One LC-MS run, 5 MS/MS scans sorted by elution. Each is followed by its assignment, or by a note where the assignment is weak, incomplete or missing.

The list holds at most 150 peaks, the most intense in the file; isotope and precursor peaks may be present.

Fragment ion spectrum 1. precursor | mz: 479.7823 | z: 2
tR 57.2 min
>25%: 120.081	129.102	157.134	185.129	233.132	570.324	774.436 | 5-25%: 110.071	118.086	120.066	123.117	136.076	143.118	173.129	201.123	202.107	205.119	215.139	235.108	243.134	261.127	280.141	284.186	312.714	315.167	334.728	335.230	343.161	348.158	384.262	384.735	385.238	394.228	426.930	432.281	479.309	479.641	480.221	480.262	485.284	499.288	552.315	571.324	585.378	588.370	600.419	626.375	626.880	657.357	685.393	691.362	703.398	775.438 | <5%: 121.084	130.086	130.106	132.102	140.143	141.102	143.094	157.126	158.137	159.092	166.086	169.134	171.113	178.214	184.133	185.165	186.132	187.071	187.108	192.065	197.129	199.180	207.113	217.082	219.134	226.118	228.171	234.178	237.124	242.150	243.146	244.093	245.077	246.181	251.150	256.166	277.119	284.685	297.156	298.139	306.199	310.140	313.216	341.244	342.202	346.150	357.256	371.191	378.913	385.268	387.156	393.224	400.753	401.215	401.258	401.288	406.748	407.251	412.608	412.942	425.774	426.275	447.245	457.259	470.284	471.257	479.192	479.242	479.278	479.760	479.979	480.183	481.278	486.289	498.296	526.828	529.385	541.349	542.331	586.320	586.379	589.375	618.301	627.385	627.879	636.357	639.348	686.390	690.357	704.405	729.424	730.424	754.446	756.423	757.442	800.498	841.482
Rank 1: AIADGVKVSV
Assignment confidence: 99%
Modified residues: none
Calculated mass: 957.5495 Da
Error: +0.6 ppm
Labelled peaks: 118.086 [y1], 205.119 [y2], 432.281 [y4], 588.370 [y6], 703.398 [y7], 774.436 [y8], 185.129 [b2], 256.166 [b3], 371.191 [b4], 754.446 [b8], 841.482 [b9], 187.108 [y2-H2O], 685.393 [y7-H2O], 756.423 [y8-H2O], 157.134 [a2], 228.171 [a3], 244.093 [int(ADG)], 343.161 [int(ADGV)], 384.262 [int(GVKV)], 158.137 [a2 iso1], 186.132 [b2 iso1], 385.268 [int(GVKV) iso1], 589.375 [y6 iso1], 704.405 [y7 iso1], 775.438 [y8 iso1]

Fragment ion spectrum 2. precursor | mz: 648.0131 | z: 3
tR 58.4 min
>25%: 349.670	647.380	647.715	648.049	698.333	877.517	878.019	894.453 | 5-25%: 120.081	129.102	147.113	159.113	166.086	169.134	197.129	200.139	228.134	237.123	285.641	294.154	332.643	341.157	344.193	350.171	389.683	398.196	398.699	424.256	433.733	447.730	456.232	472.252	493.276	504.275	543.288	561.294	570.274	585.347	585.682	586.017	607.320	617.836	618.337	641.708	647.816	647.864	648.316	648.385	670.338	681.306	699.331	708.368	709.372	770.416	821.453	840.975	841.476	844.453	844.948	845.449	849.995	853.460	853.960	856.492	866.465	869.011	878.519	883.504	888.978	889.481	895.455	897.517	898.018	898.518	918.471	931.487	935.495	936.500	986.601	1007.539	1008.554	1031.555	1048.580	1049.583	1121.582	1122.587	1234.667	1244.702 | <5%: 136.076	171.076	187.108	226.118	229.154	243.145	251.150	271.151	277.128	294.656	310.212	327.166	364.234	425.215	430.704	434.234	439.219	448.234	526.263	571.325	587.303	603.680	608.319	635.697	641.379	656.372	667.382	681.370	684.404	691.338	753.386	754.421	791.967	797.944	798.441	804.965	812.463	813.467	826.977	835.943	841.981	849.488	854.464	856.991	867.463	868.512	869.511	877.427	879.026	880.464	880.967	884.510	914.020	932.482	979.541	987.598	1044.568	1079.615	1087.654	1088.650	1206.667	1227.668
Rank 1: NRGQNQPVLNITNKQAF
Assignment confidence: 99%
Modified residues: none
Calculated mass: 1941.0181 Da
Error: -0.3 ppm
Labelled peaks: 166.086 [y1], 237.123 [y2], 493.276 [y4], 607.320 [y5], 708.368 [y6], 821.453 [y7], 935.495 [y8], 1048.580 [y9], 1244.702 [y11], 271.151 [b2], 456.232 [b4], 570.274 [b5], 285.641 [b5 2+], 698.333 [b6], 349.670 [b6 2+], 398.196 [b7 2+], 894.453 [b8], 447.730 [b8 2+], 1007.539 [b9], 504.275 [b9 2+], 1121.582 [b10], 561.294 [b10 2+], 1234.667 [b11], 617.836 [b11 2+], 853.460 [b15 2+], 888.978 [b16 2+], 691.338 [y6-NH3], 918.471 [y8-NH3], 1031.555 [y9-NH3], 1227.668 [y11-NH3], 277.128 [b5-NH3 2+], 681.306 [b6-NH3], 341.157 [b6-NH3 2+], 389.683 [b7-NH3 2+], 877.427 [b8-NH3], 439.219 [b8-NH3 2+], 844.453 [b15-H2O 2+], 880.464 [b16-NH3 2+], 670.338 [a6], 866.465 [a8], 979.541 [a9], 1206.667 [a11], 169.134 [int(PV-CO)], 197.129 [int(PV)], 200.139 [int(LN-CO)], 226.118 [int(QP)], 228.134 [int(LN)], 243.145 [int(NK)], 310.212 [int(PVL)], 344.193 [int(TNK)], 424.256 [int(PVLN)], 472.252 [int(TNKQ)], 120.081 [immonium F], 350.171 [b6 2+ iso1], 398.699 [b7 2+ iso1], 448.234 [b8 2+ iso1], 608.319 [y5 iso1], 618.337 [b11 2+ iso1], 699.331 [b6 iso1], 709.372 [y6 iso1], 844.948 [b15-H2O 2+ iso1], 845.449 [b15-H2O 2+ iso2], 853.960 [b15 2+ iso1], 854.464 [b15 2+ iso2], 867.463 [a8 iso1], 880.967 [b16-NH3 2+ iso1], 889.481 [b16 2+ iso1], 895.455 [b8 iso1], 936.500 [y8 iso1], 1049.583 [y9 iso1], 1122.587 [b10 iso1]

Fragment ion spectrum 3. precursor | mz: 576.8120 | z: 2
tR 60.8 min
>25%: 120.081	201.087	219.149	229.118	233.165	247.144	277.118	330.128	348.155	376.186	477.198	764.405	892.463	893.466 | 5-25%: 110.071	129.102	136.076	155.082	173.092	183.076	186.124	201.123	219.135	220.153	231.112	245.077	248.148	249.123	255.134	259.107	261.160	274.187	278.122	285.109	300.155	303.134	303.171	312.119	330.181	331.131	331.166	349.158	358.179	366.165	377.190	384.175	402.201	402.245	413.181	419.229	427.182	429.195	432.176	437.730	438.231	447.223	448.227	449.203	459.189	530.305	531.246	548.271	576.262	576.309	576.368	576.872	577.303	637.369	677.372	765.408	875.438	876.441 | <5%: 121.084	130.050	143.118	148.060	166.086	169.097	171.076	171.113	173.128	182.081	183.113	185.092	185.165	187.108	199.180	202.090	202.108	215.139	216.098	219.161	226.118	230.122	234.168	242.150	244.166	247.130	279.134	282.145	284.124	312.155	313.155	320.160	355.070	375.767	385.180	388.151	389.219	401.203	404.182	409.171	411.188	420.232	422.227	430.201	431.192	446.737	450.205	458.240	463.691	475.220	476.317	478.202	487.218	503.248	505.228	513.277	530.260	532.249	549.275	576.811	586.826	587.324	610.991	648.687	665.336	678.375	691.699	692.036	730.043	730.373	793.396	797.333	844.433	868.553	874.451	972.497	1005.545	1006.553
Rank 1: FLQSFQQRV
Assignment confidence: 99%
Modified residues: none
Calculated mass: 1151.6087 Da
Error: +0.6 ppm
Labelled peaks: 274.187 [y2], 402.245 [y3], 530.305 [y4], 677.372 [y5], 764.405 [y6], 892.463 [y7], 446.737 [y7 2+], 1005.545 [y8], 261.160 [b2], 389.219 [b3], 513.277 [y4-NH3], 874.451 [y7-H2O], 875.438 [y7-NH3], 437.730 [y7-H2O 2+], 458.240 [b4-H2O], 233.165 [a2], 576.811 [prec 2+], 120.081 [immonium F], 121.084 [immonium F iso1], 234.168 [a2 iso1], 438.231 [y7-H2O 2+ iso1], 678.375 [y5 iso1], 765.408 [y6 iso1], 876.441 [y7-NH3 iso1], 893.466 [y7 iso1], 1006.553 [y8 iso1]

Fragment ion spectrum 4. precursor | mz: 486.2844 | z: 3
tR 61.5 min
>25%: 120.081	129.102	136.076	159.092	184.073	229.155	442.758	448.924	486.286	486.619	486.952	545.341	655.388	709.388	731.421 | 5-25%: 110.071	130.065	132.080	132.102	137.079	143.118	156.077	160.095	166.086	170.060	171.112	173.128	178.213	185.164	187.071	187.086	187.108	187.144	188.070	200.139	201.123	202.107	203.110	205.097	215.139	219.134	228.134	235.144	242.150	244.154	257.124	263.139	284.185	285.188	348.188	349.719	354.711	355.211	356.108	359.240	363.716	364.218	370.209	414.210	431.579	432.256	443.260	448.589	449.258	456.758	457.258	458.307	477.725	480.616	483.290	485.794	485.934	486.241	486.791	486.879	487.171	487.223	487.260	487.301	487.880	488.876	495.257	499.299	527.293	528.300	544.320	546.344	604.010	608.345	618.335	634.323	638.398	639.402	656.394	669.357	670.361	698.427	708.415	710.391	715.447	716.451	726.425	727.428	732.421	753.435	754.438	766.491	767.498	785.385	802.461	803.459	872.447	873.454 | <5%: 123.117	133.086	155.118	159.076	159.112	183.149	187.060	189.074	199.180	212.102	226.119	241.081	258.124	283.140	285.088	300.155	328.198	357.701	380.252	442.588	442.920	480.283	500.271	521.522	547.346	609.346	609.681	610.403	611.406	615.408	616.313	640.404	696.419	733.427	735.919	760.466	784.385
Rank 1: GERALKAWSVARL
Assignment confidence: 99%
Modified residues: none
Calculated mass: 1455.8310 Da
Error: +0.2 ppm
Labelled peaks: 132.102 [y1], 359.240 [y3], 458.307 [y4], 545.341 [y5], 731.421 [y6], 802.461 [y7], 187.071 [b2], 414.210 [b4], 527.293 [b5], 655.388 [b6], 328.198 [b6 2+], 726.425 [b7], 363.716 [b7 2+], 456.758 [b8 2+], 500.271 [b9 2+], 357.701 [y6-NH3 2+], 708.415 [b7-H2O], 354.711 [b7-H2O 2+], 159.076 [a2], 499.299 [a5], 698.427 [a7], 480.283 [prec-H2O 3+], 486.286 [prec 3+], 159.092 [immonium W], 160.095 [immonium W iso1], 355.211 [b7-H2O 2+ iso1], 364.218 [b7 2+ iso1], 457.258 [b8 2+ iso1], 480.616 [prec-H2O 3+ iso1], 486.619 [prec 3+ iso1], 486.952 [prec 3+ iso2], 528.300 [b5 iso1], 546.344 [y5 iso1], 547.346 [y5 iso2], 656.394 [b6 iso1], 727.428 [b7 iso1], 732.421 [y6 iso1], 733.427 [y6 iso2], 803.459 [y7 iso1]

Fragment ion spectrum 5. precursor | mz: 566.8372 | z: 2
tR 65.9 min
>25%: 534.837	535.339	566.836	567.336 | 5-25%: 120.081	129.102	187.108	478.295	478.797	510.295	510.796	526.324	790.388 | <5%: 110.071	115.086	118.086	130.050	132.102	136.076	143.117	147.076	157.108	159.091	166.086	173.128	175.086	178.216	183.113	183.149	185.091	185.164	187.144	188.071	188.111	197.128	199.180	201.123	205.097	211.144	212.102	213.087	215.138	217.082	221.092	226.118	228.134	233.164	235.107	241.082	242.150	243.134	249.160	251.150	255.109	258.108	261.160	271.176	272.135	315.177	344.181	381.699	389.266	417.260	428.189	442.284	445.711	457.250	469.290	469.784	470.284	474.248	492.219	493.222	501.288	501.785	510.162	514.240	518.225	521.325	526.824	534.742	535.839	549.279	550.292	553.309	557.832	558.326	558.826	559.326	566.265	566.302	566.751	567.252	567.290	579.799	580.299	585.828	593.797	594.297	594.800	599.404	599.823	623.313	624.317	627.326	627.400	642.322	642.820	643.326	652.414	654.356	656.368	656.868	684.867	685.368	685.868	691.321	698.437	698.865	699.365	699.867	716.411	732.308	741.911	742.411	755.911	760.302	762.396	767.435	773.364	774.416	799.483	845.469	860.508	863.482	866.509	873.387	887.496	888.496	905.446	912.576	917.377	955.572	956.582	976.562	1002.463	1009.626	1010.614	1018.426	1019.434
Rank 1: unidentified

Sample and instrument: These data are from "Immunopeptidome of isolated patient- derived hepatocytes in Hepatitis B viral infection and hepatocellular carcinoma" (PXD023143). The sample comes from Homo sapiens. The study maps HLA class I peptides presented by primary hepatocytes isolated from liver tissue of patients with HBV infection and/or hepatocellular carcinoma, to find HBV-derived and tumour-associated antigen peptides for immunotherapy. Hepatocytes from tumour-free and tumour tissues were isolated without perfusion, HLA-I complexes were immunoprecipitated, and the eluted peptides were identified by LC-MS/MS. Conditions of this sample: extract: HLA-I bound peptides (immunoprecipitation). Proteolytic digestion was not part of the sample preparation. How were the spectra acquired? On Orbitrap Fusion Lumos, using HCD.